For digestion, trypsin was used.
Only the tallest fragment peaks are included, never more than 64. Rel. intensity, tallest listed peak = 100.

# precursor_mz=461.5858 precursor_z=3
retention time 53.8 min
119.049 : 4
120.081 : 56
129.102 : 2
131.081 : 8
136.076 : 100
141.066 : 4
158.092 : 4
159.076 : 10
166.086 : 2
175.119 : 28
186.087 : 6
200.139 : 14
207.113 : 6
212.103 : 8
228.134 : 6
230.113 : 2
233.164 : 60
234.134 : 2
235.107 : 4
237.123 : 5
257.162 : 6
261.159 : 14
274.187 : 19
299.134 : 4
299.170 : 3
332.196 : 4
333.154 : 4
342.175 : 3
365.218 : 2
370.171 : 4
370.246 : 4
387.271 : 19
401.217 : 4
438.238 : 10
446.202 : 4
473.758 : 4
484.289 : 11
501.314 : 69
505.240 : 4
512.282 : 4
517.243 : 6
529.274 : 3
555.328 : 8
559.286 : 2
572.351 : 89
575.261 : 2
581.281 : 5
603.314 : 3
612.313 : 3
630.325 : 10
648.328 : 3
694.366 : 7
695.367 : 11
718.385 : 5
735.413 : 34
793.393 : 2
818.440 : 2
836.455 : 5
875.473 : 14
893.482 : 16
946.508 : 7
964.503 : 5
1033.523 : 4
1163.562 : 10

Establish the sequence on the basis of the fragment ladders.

The precursor at m/z 461.5858 with charge 3+ has a neutral mass of 1381.736 Da.

y series, C-terminal end first, starting from the mass of water plus a proton (19.018):
y1 175.119: +156.101 = R
y2 274.187: +99.068 = V
y3 387.271: +113.084 = L/I
y4 501.314: +114.043 = N
y5 572.351: +71.037 = A
y6 735.413: +163.062 = Y
y7 836.455: +101.042 = T
y8 893.482: +57.027 = G
The gap from the last y ion to the whole peptide (MH+) is 489.26, which corresponds to a gap, left open

Reading from the N-terminal end, the b series starts at a proton (1.007):
b2 261.159: +260.152 = a gap that may be F + L/I (this step gives no order)
b3 332.196: +71.037 = A
b(n) 648.328: +316.132 = a gap that may be C(+57.02) + R (this step gives no order)

Given the precursor mass, the b ion at 332.196 and the y ion at 893.482 break bonds that are 158.07 apart: a gap that may be A + S, or G + T (this step gives no order)

Combined: {260.152}A{158.07}GTYANLVR. These steps give only the mass of each gap. I and L are not distinguished.

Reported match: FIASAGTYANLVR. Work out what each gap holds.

260.152 Da is FI, whose residues add up to 260.152.
158.07 Da is SA, whose residues add up to 158.069.
Whole peptide: calculated 1381.735 Da, measured 1381.736.

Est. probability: 0.99
Fragment matches: imm F = 120.081, int AS-CO = 131.081, imm Y = 136.076, int AS-H2O = 141.066, y1-NH3 = 158.092, int AS = 159.076, y1 = 175.119, int AN = 186.087, int NL-CO = 200.139, int YA-CO = 207.113, int ASA-H2O = 212.103, int NL = 228.134, int ASA = 230.113, a2 = 233.164, int YA = 235.107, y2-NH3 = 257.162, b2 = 261.159, y2 = 274.187, int ANL = 299.170, b3 = 332.196, y3-NH3 = 370.246, y3 = 387.271, b4-H2O = 401.217, y8-H2O++ = 438.238, y9-H2O++ = 473.758, y4-NH3 = 484.289, y4 = 501.314, b6-H2O = 529.274, y5-NH3 = 555.328, y5 = 572.351, b7-H2O = 630.325, b7 = 648.328, y6-NH3 = 718.385, y6 = 735.413, b8-H2O = 793.393, y7 = 836.455, y8-H2O = 875.473, y8 = 893.482, y9-H2O = 946.508